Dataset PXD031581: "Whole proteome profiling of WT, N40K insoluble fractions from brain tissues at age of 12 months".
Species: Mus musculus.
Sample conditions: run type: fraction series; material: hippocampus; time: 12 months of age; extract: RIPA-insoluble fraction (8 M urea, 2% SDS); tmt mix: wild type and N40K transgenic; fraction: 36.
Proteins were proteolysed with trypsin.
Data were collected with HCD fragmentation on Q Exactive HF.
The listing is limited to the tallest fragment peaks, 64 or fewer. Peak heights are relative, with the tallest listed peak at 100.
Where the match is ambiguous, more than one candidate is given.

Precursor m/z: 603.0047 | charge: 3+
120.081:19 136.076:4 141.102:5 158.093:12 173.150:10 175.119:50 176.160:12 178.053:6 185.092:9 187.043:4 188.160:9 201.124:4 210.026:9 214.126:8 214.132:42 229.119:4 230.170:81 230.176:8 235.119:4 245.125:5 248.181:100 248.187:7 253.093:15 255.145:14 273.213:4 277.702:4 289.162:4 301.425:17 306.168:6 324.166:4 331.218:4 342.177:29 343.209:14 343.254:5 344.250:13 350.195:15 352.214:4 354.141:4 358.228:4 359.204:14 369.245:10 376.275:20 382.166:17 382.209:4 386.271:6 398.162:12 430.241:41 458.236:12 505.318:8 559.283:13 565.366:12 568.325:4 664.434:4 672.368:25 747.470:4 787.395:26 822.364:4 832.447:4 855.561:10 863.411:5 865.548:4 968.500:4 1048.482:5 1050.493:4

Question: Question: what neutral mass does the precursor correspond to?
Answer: 1805.992 Da [(m/z − 1.00728) × 3].

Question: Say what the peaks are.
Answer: y1 +R 175.119, y3 +PS 359.204, y4 +A 430.241, y5 +E 559.283, y6 +L 672.368, y7 +D 787.395, b1 +[TMT6plex]-R 386.271, b8²⁺ 568.325, y1-NH3 158.093, y2-NH3 245.125, y3-NH3 342.177, b3-NH3 565.366, b4-NH3 664.434, b6-H2O 865.548, internal-THD 354.141, intact tag 230.170

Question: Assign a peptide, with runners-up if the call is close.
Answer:
- [TMT6plex]-RPVVTTHDLEAPSR: high, 99%

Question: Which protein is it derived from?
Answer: Microtubule-associated protein 1S (Map1s, Q8C052), residues 446 to 459.